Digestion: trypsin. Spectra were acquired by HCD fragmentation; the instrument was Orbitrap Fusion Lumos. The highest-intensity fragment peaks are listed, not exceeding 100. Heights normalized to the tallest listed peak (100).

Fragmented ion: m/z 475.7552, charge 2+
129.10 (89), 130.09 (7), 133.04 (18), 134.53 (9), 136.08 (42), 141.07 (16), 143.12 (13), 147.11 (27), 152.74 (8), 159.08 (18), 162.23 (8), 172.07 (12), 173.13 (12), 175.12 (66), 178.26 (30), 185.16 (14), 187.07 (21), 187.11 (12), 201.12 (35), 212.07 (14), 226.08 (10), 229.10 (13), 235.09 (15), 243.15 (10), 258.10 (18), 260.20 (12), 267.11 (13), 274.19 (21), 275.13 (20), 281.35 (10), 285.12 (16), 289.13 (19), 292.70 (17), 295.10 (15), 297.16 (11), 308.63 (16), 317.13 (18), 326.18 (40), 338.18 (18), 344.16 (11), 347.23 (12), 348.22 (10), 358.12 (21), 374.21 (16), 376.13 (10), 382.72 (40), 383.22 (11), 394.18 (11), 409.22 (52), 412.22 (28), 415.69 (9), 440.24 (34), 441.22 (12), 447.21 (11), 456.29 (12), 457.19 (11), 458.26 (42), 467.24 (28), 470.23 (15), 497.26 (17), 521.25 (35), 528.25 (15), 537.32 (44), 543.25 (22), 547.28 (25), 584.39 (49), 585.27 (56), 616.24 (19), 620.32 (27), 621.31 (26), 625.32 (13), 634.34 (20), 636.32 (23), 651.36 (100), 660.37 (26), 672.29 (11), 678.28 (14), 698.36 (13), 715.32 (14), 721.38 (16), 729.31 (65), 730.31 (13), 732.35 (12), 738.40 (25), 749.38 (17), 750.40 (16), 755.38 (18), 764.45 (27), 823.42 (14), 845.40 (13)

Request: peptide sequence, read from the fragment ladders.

Precursor record: m/z 475.7552 | charge 2+ | neutral mass 949.496 Da.

With water plus a proton (19.018) as the starting point, the y ladder from the C-terminus reads:
y1 175.12: +156.10 = R
y2 338.18: +163.06 = Y
y3 409.22: +71.04 = A
y4 537.32: +128.10 = K
y5 651.36: +114.04 = N
y6 764.45: +113.09 = L/I
From the last y ion to the intact peptide (MH+): 186.05 = possibly A + D, or E + G

These singly charged ions give only part of the sequence: {186.05}LNKAYR. L stands for leucine or isoleucine, which have the same mass.

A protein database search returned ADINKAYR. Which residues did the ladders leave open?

186.05: AD, 186.064 by calculation
Whole peptide: calculated 949.498 Da, measured 949.496.

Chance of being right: 0.99
Explained peaks:
  175.12 y1+
  338.18 y2+
  409.22 y3+
  537.32 y4+
  651.36 y5+
  326.18 y5++
  764.45 y6+
  382.72 y6++
  440.24 y7++
  187.07 b2+
  634.34 y5-NH3+
  374.21 y6-NH3++
  159.08 a2+
  467.24 p-NH3++
  136.08 imm Y
Likely interfering peptide: DREAAEGLGSHER/3 at m/z 476.23, with y4+ 528.25, b5+ 543.25, y5+ 585.27, y6+ 698.36, b7+ 729.31, y7+ 755.38